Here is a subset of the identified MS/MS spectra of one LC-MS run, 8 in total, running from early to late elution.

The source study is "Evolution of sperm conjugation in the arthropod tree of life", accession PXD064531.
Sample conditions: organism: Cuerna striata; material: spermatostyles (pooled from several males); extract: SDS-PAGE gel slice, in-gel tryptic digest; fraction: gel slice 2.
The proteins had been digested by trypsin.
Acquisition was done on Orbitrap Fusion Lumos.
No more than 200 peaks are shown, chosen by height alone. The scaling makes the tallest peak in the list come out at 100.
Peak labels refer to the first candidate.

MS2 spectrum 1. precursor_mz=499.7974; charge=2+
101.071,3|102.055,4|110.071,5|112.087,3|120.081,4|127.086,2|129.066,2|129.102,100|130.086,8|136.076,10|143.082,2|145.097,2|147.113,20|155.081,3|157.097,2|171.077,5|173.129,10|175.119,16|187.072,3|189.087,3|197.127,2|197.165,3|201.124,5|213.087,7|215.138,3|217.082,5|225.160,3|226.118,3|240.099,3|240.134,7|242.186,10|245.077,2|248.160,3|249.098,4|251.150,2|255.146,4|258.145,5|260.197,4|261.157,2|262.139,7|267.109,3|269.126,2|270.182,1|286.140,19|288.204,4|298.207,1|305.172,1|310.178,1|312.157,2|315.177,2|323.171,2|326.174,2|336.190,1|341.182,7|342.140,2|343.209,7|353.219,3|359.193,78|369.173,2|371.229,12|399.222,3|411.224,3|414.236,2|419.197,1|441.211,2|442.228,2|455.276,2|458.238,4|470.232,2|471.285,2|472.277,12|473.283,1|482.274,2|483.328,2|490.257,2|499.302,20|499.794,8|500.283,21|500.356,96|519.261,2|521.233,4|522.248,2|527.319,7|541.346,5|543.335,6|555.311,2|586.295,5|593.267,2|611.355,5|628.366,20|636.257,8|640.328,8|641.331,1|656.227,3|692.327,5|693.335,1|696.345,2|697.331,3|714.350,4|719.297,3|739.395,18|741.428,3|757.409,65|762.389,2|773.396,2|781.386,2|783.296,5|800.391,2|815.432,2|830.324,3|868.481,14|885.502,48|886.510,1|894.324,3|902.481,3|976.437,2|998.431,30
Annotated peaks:
- y1 +K, 147.113
- y2 +D, 262.139
- y3 +P, 359.193
- y4 +L, 472.277
- y6 +GV, 628.366
- y7 +E, 757.409
- y8 +K, 885.502
- b2 +LK, 242.186
- b3 +E, 371.229
- b5 +GV, 527.319
- y1-H2O, 129.102
- y1-NH3, 130.086
- y3-H2O, 341.182
- y7-H2O, 739.395
- y8-NH3, 868.481
- b2-NH3, 225.160
- b3-H2O, 353.219
- b4-NH3, 411.224
- precursor²⁺, 499.794
- int. GV, 157.097
- int. EG, 187.072
- int. PD, 213.087
- int. KE-H2O, 240.134
- int. KE, 258.145
- int. GVL, 270.182
- int. EGV, 286.140
- int. EGVL, 399.222
- int. KEGV, 414.236
- Imm-E, 102.055
- y4 iso1, 473.283
- y8 iso1, 886.510
Sequence: LKEGVLPDK (99%)

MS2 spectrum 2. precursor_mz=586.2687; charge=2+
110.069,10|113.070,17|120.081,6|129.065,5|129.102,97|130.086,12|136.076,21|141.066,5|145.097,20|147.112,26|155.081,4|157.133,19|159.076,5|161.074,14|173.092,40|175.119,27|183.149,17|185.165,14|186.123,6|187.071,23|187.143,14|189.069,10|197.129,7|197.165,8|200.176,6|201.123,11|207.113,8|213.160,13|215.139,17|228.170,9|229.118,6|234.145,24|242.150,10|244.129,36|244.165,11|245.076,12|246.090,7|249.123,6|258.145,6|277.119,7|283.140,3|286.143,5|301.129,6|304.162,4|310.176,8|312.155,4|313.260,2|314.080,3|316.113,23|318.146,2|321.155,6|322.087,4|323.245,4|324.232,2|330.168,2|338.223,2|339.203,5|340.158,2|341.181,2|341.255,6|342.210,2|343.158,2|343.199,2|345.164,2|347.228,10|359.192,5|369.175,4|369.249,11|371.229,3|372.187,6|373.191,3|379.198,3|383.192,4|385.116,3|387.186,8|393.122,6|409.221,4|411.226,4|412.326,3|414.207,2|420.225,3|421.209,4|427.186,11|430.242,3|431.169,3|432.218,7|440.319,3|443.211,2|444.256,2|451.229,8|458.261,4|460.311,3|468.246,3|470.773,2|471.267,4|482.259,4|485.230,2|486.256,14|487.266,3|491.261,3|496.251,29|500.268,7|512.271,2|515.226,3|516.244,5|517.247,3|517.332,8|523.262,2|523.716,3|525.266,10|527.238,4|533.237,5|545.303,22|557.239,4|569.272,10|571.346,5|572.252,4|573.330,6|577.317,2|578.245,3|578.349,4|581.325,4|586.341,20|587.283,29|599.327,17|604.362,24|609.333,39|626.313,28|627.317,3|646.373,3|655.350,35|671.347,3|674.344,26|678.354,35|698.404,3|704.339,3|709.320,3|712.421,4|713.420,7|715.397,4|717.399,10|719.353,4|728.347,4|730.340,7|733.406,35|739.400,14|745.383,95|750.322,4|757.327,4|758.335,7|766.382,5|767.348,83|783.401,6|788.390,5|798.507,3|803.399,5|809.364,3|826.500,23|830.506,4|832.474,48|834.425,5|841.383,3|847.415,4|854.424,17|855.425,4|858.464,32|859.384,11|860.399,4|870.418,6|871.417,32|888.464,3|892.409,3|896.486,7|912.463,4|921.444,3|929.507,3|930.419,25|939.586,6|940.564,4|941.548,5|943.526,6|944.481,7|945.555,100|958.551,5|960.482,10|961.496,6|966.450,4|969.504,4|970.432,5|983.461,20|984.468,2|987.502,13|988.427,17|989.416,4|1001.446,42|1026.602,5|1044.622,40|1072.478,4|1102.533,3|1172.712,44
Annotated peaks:
- y1 +K, 147.112
- y2 +Y, 310.176
- y4 +SQ, 525.266
- y5 +T, 626.313
- y6 +I, 739.400
- y7 +D, 854.424
- y8 +E, 983.461
- b2 +GM, 189.069
- y1-H2O, 129.102
- y1-NH3, 130.086
- y3-H2O, 420.225
- y3-NH3, 421.209
- a2, 161.074
- Imm-Y, 136.076
- y5 iso1, 627.317
- y7 iso1, 855.425
- y8 iso1, 984.468
Sequence: GMEDITSQYK (90%)

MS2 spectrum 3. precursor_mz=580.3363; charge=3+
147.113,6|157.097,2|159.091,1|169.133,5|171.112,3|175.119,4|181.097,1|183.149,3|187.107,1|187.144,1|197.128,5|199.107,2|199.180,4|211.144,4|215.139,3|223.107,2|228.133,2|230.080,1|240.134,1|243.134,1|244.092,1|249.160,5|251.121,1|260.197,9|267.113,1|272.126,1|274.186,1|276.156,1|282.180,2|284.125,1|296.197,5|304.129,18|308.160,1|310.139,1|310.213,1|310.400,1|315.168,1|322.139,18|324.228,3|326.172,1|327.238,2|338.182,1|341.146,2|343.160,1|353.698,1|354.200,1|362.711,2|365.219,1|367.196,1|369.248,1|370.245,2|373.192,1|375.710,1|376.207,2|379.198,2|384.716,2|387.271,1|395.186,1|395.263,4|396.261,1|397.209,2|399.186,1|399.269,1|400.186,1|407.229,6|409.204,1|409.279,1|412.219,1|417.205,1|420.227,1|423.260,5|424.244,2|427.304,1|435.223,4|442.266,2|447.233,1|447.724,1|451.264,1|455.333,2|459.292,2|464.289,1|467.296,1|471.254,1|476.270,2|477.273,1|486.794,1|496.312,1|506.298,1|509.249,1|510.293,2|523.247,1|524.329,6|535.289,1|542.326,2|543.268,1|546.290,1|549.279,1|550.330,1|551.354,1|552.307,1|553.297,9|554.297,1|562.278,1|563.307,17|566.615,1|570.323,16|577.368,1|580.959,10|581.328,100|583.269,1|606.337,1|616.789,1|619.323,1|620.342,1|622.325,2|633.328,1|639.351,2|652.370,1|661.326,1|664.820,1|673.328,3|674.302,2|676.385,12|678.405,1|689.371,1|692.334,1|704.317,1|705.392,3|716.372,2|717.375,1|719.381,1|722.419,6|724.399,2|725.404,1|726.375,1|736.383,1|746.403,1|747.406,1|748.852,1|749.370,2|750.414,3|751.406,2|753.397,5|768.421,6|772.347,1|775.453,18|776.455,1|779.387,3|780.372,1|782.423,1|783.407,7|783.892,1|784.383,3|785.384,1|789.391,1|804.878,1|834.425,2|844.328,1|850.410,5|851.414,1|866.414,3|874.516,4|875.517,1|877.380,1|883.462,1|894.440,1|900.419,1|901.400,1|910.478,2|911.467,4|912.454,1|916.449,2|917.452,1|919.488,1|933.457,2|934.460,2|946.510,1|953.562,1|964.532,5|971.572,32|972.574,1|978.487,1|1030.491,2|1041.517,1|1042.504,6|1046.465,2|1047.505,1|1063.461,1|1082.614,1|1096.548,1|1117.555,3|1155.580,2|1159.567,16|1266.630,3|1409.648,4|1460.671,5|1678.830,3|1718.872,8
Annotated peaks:
- y1 +K, 147.113
- y2 +E, 276.156
- y4 +VT, 476.270
- y5 +S, 563.307
- y6 +I, 676.385
- y7 +V, 775.453
- y8 +V, 874.516
- y9 +P, 971.572
- b3 +KVV, 327.238
- b4 +D, 442.266
- b5 +Q, 570.323
- b7 +PT, 768.421
- b7²⁺, 384.716
- b9 +PV, 964.532
- y9-H2O, 953.562
- b2-NH3, 211.144
- b3-NH3, 310.213
- b5-H2O, 552.307
- b5-NH3, 553.297
- b7-H2O, 750.414
- b7-NH3, 751.406
- b7-H2O²⁺, 375.710
- b7-NH3²⁺, 376.207
- a5, 542.326
- int. PVV, 296.197
- int. DQP, 341.146
- int. VDQ, 343.160
- int. PVVI, 409.279
- int. PVVIS, 496.312
- y4 iso1, 477.273
- b5-NH3 iso1, 554.297
- y7 iso1, 776.455
- y8 iso1, 875.517
- y9 iso1, 972.574
Sequence: KVVDQPTPVVISVTEK (99%)

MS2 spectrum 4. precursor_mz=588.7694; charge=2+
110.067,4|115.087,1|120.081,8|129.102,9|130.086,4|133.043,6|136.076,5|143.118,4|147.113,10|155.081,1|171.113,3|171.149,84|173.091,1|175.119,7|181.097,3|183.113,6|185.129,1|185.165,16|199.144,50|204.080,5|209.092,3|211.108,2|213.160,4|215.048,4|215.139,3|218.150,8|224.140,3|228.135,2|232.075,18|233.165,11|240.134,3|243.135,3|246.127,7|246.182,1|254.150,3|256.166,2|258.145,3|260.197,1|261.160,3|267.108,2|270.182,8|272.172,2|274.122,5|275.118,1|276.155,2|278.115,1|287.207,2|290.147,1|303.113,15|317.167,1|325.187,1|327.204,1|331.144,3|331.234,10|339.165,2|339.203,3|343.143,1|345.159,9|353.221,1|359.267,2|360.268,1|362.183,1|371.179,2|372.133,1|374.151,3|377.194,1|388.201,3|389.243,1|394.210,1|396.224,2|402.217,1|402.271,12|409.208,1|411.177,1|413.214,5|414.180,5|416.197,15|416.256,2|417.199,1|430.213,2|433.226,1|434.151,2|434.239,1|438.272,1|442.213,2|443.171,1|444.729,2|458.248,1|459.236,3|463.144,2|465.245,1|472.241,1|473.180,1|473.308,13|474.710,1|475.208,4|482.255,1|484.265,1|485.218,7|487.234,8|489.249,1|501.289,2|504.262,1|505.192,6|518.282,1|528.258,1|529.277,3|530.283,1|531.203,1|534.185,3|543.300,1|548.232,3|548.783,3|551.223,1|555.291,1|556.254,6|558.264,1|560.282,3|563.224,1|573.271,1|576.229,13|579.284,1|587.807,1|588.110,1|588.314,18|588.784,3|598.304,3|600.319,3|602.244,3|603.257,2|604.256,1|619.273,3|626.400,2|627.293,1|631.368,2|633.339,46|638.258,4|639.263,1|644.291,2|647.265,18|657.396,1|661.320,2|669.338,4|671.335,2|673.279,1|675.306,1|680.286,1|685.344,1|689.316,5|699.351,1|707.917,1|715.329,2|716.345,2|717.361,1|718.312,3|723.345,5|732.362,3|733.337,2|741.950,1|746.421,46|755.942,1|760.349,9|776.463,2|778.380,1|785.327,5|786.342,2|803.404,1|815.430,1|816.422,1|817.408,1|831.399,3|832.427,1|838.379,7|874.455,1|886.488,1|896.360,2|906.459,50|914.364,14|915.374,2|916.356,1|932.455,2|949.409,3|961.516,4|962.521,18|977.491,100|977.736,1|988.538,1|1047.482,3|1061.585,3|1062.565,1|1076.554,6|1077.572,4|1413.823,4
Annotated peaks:
- y1 +K, 147.113
- y2 +E, 276.155
- y3 +H, 413.214
- y4 +F, 560.282
- y5 +Y, 723.345
- y6 +D, 838.379
- b2 +[-17.0265]-QV, 211.108
- b3 +Q, 339.165
- y1-H2O, 129.102
- y1-NH3, 130.086
- y2-H2O, 258.145
- y6-NH3²⁺, 411.177
- y7-NH3, 949.409
- y7-H2O²⁺, 474.710
- y7-NH3²⁺, 475.208
- y8-H2O, 1047.482
- a2, 183.113
- Imm-F, 120.081
- Imm-Y, 136.076
Sequence: [-17.0265]-QVQDYFHEK (90%)
Probably mixed in: VVAC[+57.0215]IC[+57.0215]AALAK [z=2] - b2 199.144, y2 218.150, b3 270.182, y3 331.234, y4 402.271, b4 430.213, y5 473.308, y6 633.339, y7 746.421, y8 906.459, y9 977.491, y10 1076.554

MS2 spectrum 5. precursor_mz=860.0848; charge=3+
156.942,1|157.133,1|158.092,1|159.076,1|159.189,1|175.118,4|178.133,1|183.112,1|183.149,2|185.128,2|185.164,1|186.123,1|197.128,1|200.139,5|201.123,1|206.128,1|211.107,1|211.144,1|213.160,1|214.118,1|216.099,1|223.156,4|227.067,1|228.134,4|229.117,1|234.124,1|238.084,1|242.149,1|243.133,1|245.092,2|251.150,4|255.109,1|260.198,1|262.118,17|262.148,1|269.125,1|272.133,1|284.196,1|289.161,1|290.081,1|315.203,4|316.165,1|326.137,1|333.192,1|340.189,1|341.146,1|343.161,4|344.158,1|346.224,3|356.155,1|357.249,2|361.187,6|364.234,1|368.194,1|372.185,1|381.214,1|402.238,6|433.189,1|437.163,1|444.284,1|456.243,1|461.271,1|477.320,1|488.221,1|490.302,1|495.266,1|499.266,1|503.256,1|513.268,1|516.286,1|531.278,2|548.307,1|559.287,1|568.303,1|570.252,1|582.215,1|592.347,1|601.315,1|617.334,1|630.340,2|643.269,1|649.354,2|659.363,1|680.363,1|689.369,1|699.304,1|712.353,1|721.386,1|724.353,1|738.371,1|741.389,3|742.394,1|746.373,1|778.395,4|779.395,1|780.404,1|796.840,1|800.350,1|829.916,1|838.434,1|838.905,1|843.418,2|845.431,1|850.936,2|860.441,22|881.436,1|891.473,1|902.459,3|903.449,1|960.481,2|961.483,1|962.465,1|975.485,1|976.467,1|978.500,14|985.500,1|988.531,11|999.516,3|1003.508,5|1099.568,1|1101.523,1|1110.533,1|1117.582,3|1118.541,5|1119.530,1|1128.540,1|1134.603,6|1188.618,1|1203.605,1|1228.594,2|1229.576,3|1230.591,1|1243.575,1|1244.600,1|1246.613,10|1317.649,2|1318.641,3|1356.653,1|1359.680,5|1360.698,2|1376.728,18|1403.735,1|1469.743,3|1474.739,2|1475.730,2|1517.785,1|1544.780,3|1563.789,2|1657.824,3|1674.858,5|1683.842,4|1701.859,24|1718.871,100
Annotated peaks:
- y2 +IK, 260.198
- y4 +SN, 461.271
- y5 +S, 548.307
- y6 +T, 649.354
- y7 +E, 778.395
- y8 +I, 891.473
- y9 +P, 988.531
- y10 +E, 1117.582
- y10²⁺, 559.287
- y11 +A, 1188.618
- b2 +AL, 185.128
- b3 +V, 284.196
- b6 +TES, 601.315
- b12, 1101.523
- y5-NH3, 531.278
- y10-H2O, 1099.568
- b7-H2O, 712.353
- a2, 157.133
- y7 iso1, 779.395
Sequence: ALVTESEGGTGVDSSAEPIETSSNIK (90%)

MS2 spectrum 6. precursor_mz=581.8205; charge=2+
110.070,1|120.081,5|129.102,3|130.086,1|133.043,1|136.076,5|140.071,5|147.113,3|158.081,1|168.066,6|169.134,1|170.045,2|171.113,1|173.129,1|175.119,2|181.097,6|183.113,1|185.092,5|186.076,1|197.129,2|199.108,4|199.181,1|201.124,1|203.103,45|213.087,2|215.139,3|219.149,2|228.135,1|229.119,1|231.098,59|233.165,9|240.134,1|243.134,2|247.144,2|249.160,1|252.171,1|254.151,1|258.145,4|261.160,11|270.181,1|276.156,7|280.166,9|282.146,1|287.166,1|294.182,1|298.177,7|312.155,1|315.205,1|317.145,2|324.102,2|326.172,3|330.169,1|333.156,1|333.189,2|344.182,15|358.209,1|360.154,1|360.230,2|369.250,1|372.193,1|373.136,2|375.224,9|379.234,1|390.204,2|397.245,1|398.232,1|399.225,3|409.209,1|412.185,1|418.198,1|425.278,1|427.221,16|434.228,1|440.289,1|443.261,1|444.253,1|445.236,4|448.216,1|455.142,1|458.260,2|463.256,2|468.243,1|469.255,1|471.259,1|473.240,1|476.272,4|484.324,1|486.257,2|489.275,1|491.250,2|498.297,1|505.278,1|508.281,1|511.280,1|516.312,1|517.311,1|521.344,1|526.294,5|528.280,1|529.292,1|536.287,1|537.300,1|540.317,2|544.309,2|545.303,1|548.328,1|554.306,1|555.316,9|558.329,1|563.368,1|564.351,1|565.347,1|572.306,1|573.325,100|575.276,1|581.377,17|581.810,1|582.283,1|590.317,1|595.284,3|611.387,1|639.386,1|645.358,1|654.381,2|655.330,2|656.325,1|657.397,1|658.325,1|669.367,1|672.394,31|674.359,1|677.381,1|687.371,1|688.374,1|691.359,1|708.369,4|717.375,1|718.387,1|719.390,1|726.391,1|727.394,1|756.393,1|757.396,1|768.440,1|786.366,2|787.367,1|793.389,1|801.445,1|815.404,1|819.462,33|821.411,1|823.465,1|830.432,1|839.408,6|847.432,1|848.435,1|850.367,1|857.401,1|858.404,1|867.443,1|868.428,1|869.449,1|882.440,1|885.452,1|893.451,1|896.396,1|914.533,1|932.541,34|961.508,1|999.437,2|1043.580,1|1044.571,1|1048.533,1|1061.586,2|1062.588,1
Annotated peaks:
- y1 +K, 147.113
- y2 +E, 276.156
- y3 +V, 375.224
- y4 +T, 476.272
- y5 +P, 573.325
- y5²⁺, 287.166
- y6 +V, 672.394
- y7 +F, 819.462
- y8 +L, 932.541
- y9 +E, 1061.586
- b2 +TE, 231.098
- b3 +L, 344.182
- b4 +F, 491.250
- b5 +V, 590.317
- b6 +P, 687.371
- y1-H2O, 129.102
- y1-NH3, 130.086
- y2-H2O, 258.145
- y4-H2O, 458.260
- y5-H2O, 555.316
- y6-H2O, 654.381
- y7-H2O, 801.445
- y8-H2O, 914.533
- y9-H2O, 1043.580
- y9-NH3, 1044.571
- b2-H2O, 213.087
- b3-H2O, 326.172
- b4-H2O, 473.240
- b5-H2O, 572.306
- b6-H2O, 669.367
- a2, 203.103
- a4, 463.256
- int. VP-CO, 169.134
- int. PT-CO, 171.113
- int. TV-CO, 173.129
- int. PT-H2O, 181.097
- int. TV-H2O, 183.113
- int. VP, 197.129
- int. PT, 199.108
- int. TV, 201.124
- int. EL-CO, 215.139
- int. FV-CO, 219.149
- int. VE, 229.119
- int. LF-CO, 233.165
- int. EL, 243.134
- int. FV, 247.144
- int. LF, 261.160
- int. VPT-H2O, 280.166
- int. VPT, 298.177
- int. LFV, 360.230
- int. ELF-H2O, 372.193
- int. ELF, 390.204
- int. VPTV, 397.245
- int. PTVE, 427.221
- int. ELFV, 489.275
- Imm-F, 120.081
- b6 iso1, 688.374
- y9 iso1, 1062.588
Sequence: TELFVPTVEK (99%)
Probably mixed in: YC[+57.0215]MIFDASR [z=2] - y1 175.119, b2 324.102, y3 333.189, y4 448.216, b3 455.142, y5 595.284, y6 708.369, y7 839.408, y8 999.437

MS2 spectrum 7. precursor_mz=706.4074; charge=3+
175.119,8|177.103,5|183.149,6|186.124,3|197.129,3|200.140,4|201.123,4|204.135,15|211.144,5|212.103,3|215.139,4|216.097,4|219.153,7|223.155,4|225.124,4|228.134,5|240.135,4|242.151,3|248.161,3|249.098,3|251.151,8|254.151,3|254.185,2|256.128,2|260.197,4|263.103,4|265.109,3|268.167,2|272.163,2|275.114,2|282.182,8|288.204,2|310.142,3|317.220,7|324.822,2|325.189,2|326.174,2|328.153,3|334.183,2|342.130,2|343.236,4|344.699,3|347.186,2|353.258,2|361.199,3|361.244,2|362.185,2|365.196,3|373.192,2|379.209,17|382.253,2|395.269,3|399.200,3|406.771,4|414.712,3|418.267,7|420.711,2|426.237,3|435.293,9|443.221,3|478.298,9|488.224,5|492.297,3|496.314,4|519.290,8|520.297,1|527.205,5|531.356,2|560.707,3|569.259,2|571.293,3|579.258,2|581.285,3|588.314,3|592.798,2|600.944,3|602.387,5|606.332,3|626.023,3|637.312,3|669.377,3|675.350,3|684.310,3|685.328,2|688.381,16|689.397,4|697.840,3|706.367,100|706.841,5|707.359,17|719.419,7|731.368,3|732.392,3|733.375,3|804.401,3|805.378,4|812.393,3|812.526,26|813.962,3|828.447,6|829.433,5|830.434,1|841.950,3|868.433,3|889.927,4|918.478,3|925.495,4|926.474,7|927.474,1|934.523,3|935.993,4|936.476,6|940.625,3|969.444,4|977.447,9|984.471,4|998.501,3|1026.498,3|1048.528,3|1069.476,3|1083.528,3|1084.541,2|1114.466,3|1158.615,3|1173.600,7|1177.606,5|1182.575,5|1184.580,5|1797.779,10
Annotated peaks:
- y2 +GK, 204.135
- y3 +I, 317.220
- y4 +T, 418.267
- y5 +L, 531.356
- y6 +A, 602.387
- y8 +PL, 812.526
- y8²⁺, 406.771
- y9 +K, 940.625
- b2 +LQ, 242.151
- b3 +H, 379.209
- b4 +L, 492.297
- b5 +N, 606.332
- b6 +I, 719.419
- b8 +SQ, 934.523
- b10 +NE, 1177.606
- y2-H2O, 186.124
- y4-NH3²⁺, 201.123
- b2-NH3, 225.124
- b3-H2O, 361.199
- b3-NH3, 362.185
- b5-H2O, 588.314
- b15-NH3²⁺, 841.950
- int. TIG-H2O, 254.151
- int. TIG, 272.163
- int. PLA, 282.182
- int. HLN, 365.196
- int. PLAL, 395.269
- int. PLALT, 496.314
Sequence: LQHLNISQNEKPLALTIGK (99%)

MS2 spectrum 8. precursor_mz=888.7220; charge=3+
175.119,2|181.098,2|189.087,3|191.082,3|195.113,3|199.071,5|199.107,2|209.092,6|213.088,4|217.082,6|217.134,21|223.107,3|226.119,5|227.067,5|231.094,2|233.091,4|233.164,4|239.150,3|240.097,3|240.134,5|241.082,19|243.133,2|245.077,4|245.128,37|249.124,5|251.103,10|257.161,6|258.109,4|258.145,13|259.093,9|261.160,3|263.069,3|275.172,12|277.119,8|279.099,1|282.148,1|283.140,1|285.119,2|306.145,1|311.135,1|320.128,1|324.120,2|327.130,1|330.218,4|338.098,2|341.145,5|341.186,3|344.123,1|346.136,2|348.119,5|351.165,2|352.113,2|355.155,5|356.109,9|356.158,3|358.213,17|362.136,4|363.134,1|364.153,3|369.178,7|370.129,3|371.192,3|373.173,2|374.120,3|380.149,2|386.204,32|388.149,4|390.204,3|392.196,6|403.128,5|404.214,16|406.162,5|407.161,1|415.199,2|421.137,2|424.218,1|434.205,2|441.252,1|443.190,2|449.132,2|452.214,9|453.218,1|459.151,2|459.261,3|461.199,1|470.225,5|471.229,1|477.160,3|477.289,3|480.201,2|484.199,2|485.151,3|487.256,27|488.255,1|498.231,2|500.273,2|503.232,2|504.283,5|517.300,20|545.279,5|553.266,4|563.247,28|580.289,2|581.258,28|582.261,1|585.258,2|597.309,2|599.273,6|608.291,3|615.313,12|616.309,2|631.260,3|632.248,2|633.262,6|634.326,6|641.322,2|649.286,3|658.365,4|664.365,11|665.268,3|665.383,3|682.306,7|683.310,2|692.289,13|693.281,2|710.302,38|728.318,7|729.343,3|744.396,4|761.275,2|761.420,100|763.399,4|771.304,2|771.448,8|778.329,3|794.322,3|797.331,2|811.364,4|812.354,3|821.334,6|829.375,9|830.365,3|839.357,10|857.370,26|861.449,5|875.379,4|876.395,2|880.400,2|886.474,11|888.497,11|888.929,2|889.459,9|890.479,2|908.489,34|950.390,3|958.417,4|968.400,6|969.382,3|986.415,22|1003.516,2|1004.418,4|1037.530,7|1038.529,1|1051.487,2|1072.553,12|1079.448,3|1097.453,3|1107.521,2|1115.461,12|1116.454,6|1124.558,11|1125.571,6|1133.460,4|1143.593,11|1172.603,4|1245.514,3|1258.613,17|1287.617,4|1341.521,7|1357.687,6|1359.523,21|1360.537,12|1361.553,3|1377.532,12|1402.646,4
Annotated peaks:
- y2 +QK, 275.172
- y3 +E, 404.214
- y4 +I, 517.300
- y5 +F, 664.365
- y6 +P, 761.420
- y7 +F, 908.489
- y8 +E, 1037.530
- y9 +S, 1124.558
- y10 +Y, 1287.617
- y11 +D, 1402.646
- b4, 470.225
- b5 +E, 599.273
- b6 +E, 728.318
- b7 +F, 875.379
- b8 +E, 1004.418
- b9 +E, 1133.460
- b11 +ED, 1377.532
- y2-H2O, 257.161
- y2-NH3, 258.145
- y3-H2O, 386.204
- y4-NH3, 500.273
- y6-NH3, 744.396
- y7-H2O, 890.479
- y9-NH3, 1107.521
- b2-H2O, 209.092
- b3-H2O, 324.120
- b4-H2O, 452.214
- b5-H2O, 581.258
- b6-H2O, 710.302
- b7-H2O, 857.370
- b8-H2O, 986.415
- b9-H2O, 1115.461
- b11-H2O, 1359.523
- a2, 199.107
- int. SE-CO, 189.087
- int. SE-H2O, 199.071
- int. PD, 213.088
- int. SE, 217.082
- int. FP-CO, 217.134
- int. YS-CO, 223.107
- int. ED-H2O, 227.067
- int. YS-H2O, 233.091
- int. FI-CO, 233.164
- int. EQ-H2O, 240.097
- int. EE-H2O, 241.082
- int. IE, 243.133
- int. ED, 245.077
- int. FP, 245.128
- int. EF-CO, 249.124
- int. YS, 251.103
- int. EQ, 258.109
- int. EE, 259.093
- int. FI, 261.160
- int. EF, 277.119
- int. DY, 279.099
- int. EED-H2O, 356.109
- int. PFI, 358.213
- int. SEF, 364.153
- int. IEQ, 371.192
- int. DKE, 373.173
- int. EED, 374.120
- int. EEF-H2O, 388.149
- int. FIE, 390.204
- int. FPF, 392.196
- int. EEF, 406.162
- int. PFIE, 487.256
- int. PFIEQ, 615.313
- b4-H2O iso1, 453.218
- b4 iso1, 471.229
- int. PFIE iso1, 488.255
- b5-H2O iso1, 582.261
- y8 iso1, 1038.529
- y9 iso1, 1125.571
- b11-H2O iso1, 1360.537
Sequence: EPDKEEFEEEDYSEFPFIEQK (99%)